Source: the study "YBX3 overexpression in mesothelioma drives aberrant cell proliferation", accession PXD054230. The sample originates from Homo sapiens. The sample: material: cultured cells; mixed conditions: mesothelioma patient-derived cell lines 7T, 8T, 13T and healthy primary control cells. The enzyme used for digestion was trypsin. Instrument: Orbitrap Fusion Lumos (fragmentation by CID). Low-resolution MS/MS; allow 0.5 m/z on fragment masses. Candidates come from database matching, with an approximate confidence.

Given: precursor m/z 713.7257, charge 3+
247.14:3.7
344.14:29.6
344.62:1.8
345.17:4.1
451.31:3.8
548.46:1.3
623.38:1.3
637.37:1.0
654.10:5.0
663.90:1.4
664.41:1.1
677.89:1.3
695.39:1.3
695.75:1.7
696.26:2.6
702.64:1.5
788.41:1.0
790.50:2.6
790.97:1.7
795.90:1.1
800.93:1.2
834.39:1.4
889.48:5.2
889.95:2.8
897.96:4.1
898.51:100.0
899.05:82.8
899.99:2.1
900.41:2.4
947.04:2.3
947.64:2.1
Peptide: [TMTpro]-K[TMTpro]DLEIVLC[Carbamidomethyl]SEPPM (confidence 90%)
Modifications: a TMTpro tag on the N-terminus, a TMTpro tag on K1 and carbamidomethylation on C8; Error: -2.8 ppm; Backbone bonds with an ion: 4 of 12; Source protein: Calretinin (CALB2, P22676); Precursor neutral mass: 2138.155 Da
Fragment assignments: 247.14 = y2, 344.14 = y3, 654.10 = b6 2+, 790.50 = b8 2+, 898.51 = b10 2+, 947.04 = b11 2+, 889.48 = b10-H2O 2+